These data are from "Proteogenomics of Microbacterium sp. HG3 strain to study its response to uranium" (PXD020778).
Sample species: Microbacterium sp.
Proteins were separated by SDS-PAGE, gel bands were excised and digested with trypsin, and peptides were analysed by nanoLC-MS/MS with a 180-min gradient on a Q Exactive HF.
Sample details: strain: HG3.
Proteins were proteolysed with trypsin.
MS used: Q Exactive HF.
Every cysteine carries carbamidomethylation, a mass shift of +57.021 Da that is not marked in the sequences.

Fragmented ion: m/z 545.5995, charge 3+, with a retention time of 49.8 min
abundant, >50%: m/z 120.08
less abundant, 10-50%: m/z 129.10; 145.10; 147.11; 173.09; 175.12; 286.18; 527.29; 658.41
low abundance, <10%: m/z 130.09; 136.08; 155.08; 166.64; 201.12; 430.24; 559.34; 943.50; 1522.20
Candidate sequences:
  TALVFGQM[Oxidation]DEPPGTR (probable, 90%)
Molecular formula: C70H111N19O24S | Calculated monoisotopic mass: 1633.7770 Da | Share of listed intensity explained: 77% | Cleavages seen: 5 of 14 | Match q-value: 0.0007 | Measured neutral mass: 1633.777 Da | Residues whose order the peaks leave open: T1-A2, V4-E10, P12-T14
Assigned peaks:
- immonium F, 120.08
- a2, 145.10
- b2-H2O, 155.08
- b2, 173.09
- y1, 175.12
- b3, 286.18
- y4, 430.24
- y5, 527.29